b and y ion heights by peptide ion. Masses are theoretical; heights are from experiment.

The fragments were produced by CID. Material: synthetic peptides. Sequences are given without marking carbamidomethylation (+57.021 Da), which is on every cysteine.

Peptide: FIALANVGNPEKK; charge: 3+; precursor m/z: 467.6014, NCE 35
570.822 <100> [y11(2+)]
615.346 <33> [y5]
308.177 <25> [y5(2+)]
261.160 <20> [b2]
443.243 <11> [y8(2+)]
516.318 <11> [b5]
478.762 <10> [y9(2+)]
535.304 <8> [y10(2+)]
786.451 <8> [b8]
332.197 <6> [b3]
445.281 <6> [b4]
627.364 <5> [y12(2+)]
672.367 <5> [y6]
336.687 <3> [y6(2+)]
729.429 <2> [b7]
147.113 <1> [y1]
386.222 <1> [y7(2+)]
404.250 <1> [y3]

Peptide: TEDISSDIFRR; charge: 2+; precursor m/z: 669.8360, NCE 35
497.277 <100> [y8(2+)]
554.791 <47> [y9(2+)]
591.373 <34> [y4]
346.124 <14> [b3]
1164.553 <9> [b10]
440.735 <8> [y7(2+)]
546.241 <7> [b5]
748.300 <7> [b7]
619.312 <4> [y10(2+)]
231.098 <3> [b2]
459.209 <3> [b4]
706.399 <3> [y5]
880.464 <3> [y7]
397.219 <2> [y6(2+)]
478.288 <2> [y3]
793.432 <2> [y6]
353.703 <1> [y5(2+)]
633.273 <1> [b6]

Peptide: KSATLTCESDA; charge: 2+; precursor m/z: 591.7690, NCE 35
547.245 <100> [b10(2+)]
501.303 <72> [b5]
682.235 <59> [y6]
602.351 <40> [b6]
978.456 <33> [b9]
891.424 <30> [b8]
581.187 <29> [y5]
762.381 <17> [b7]
795.319 <14> [y7]
205.082 <10> [y2]
388.219 <10> [b4]
896.367 <10> [y8]
292.114 <9> [y3]
421.157 <7> [y4]
446.216 <7> [b8(2+)]
489.732 <6> [b9(2+)]
287.171 <3> [b3]

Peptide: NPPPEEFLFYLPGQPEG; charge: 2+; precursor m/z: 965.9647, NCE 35
1347.662 <100> [b11]
584.267 <96> [y6]
697.352 <54> [y7]
1234.578 <42> [b10]
1629.795 <42> [b14]
302.135 <19> [y3]
860.415 <19> [y8]
1071.515 <15> [b9]
924.446 <8> [b8]
1007.483 <8> [y9]
1120.567 <4> [y10]

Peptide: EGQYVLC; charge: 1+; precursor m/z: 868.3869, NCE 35
690.346 <100> [b6]
577.262 <79> [b5]
478.193 <12> [b4]
554.264 <10> [y4]
292.133 <6> [y2]
315.130 <6> [b3]
391.201 <6> [y3]
682.323 <5> [y5]
739.344 <2> [y6]

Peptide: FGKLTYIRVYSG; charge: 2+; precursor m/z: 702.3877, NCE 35
958.499 <100> [y8]
1071.583 <54> [y9]
857.452 <45> [y7]
621.356 <43> [b10(2+)]
446.276 <33> [b4]
600.343 <32> [y10(2+)]
664.872 <23> [b11(2+)]
581.304 <22> [y5]
694.388 <21> [y6]
628.854 <16> [y11(2+)]
547.324 <13> [b5]
823.471 <12> [b7]
333.192 <11> [b3]
1078.641 <9> [b9]
979.572 <8> [b8]
539.824 <7> [b9(2+)]
710.387 <6> [b6]
490.290 <5> [b8(2+)]
429.229 <3> [y7(2+)]
1241.704 <3> [b10]
326.135 <2> [y3]
1256.700 <2> [y11]

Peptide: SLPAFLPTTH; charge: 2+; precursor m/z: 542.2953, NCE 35
442.237 <100> [y8(2+)]
455.225 <5> [y4]
883.467 <5> [y8]
629.366 <4> [b6]
568.309 <3> [y5]
715.377 <3> [y6]
516.282 <2> [b5]

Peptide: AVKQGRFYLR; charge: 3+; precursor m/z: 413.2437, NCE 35
534.309 <100> [y8(2+)]
470.262 <19> [y7(2+)]
583.843 <5> [y9(2+)]
406.232 <4> [y6(2+)]
171.113 <3> [b2]

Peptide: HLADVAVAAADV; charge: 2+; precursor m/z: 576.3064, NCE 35
460.253 <100> [b10(2+)]
424.735 <84> [b9(2+)]
517.767 <66> [b11(2+)]
706.388 <49> [b7]
919.500 <28> [b10]
446.225 <26> [y5]
777.425 <26> [b8]
848.462 <26> [b9]
389.216 <14> [b8(2+)]
545.293 <14> [y6]
233.113 <13> [y2]
1034.526 <12> [b11]
375.187 <10> [y4]
304.150 <9> [y3]
607.320 <9> [b6]
536.283 <8> [b5]
616.330 <3> [y7]
437.214 <2> [b4]
353.698 <1> [b7(2+)]
830.425 <1> [y9]

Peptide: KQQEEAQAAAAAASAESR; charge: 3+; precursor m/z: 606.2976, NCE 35
634.815 <100> [b13(2+)]
678.331 <94> [b14(2+)]
563.778 <87> [b11(2+)]
549.263 <75> [y5]
620.300 <62> [y6]
462.231 <59> [y4]
528.259 <45> [b10(2+)]
778.371 <43> [b16(2+)]
391.194 <39> [y3]
691.337 <39> [y7]
714.342 <33> [b6]
762.374 <23> [y8]
492.741 <18> [b9(2+)]
599.297 <18> [b12(2+)]
821.887 <18> [b17(2+)]
262.151 <15> [y2]
833.411 <11> [y9]
643.305 <5> [b5]
514.262 <4> [b4]
913.437 <4> [b8]
457.222 <3> [b8(2+)]
984.474 <3> [b9]
381.691 <2> [y8(2+)]
417.209 <2> [y9(2+)]
842.400 <2> [b7]
904.448 <2> [y10]
1055.512 <2> [b10]
552.276 <1> [y12(2+)]
975.485 <1> [y11]

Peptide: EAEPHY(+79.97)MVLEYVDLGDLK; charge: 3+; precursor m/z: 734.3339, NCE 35
721.789 <100> [b11(2+)]
660.356 <69> [y6]
640.257 <58> [b10(2+)]
922.488 <55> [y8]
759.425 <51> [y7]
375.224 <49> [y3]
885.378 <34> [b14(2+)]
432.245 <33> [y4]
913.889 <33> [b15(2+)]
1051.531 <32> [y9]
575.736 <31> [b9(2+)]
771.323 <31> [b12(2+)]
1027.944 <26> [b17(2+)]
461.748 <19> [y8(2+)]
1037.380 <19> [b8]
971.402 <18> [b16(2+)]
545.329 <15> [y5]
564.241 <15> [b5]
697.865 <15> [y12(2+)]
828.836 <13> [b13(2+)]
273.168 <10> [y5(2+)]
526.269 <10> [y9(2+)]
819.380 <10> [y13(2+)]
519.194 <9> [b8(2+)]
1150.464 <9> [b9]
260.197 <8> [y2]
330.130 <8> [b3]
807.271 <8> [b6]
887.910 <8> [y14(2+)]
582.811 <7> [y10(2+)]
938.311 <7> [b7]
1279.506 <7> [b10]
1036.476 <6> [y17(2+)]
427.182 <5> [b4]
936.436 <5> [y15(2+)]
380.216 <4> [y7(2+)]
1000.957 <4> [y16(2+)]
282.624 <3> [b5(2+)]
1164.615 <3> [y10]
1263.683 <3> [y11]
469.659 <2> [b7(2+)]
404.139 <1> [b6(2+)]